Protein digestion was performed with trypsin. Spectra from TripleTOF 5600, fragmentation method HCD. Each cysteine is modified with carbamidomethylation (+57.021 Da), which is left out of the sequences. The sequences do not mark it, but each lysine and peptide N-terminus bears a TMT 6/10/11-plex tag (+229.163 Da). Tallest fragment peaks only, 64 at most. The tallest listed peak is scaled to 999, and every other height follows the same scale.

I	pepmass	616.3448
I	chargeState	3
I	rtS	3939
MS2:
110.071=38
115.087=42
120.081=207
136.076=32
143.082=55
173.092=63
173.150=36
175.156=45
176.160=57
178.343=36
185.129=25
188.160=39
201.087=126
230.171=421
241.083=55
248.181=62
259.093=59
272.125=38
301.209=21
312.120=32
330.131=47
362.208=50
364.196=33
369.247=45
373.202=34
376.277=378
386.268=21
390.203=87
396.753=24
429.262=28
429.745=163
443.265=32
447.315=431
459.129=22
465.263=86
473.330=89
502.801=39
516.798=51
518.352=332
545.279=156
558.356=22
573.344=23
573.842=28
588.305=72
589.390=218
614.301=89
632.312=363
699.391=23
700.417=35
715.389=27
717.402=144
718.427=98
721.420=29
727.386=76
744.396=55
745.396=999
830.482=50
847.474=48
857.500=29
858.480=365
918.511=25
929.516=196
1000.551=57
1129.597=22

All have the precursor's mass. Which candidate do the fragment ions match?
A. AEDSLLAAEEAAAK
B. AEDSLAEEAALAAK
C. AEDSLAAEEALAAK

A, sequence AEDSLLAAEEAAAK.

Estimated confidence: 99%
Peak assignments: internal AA-CO (115.087); internal AA (143.082); internal AE-CO (173.092); internal LA (185.129); internal AE (201.087); tag ion (230.171); internal EE-H2O (241.083); internal EE (259.093); internal AAE (272.125); b1 (301.209); internal AEE-H2O (312.120); internal AEE (330.131); y1 (376.277); y2 (447.315); y3 (518.352); b3 (545.279); y4 (589.390); b4-H2O (614.301); b4 (632.312); y5-H2O (700.417); a5 (717.402); y5 (718.427); b5-H2O (727.386); b5 (745.396); a6 (830.482); y6 (847.474); b6 (858.480); y7 (918.511); b7 (929.516); b8 (1000.551); b9 (1129.597)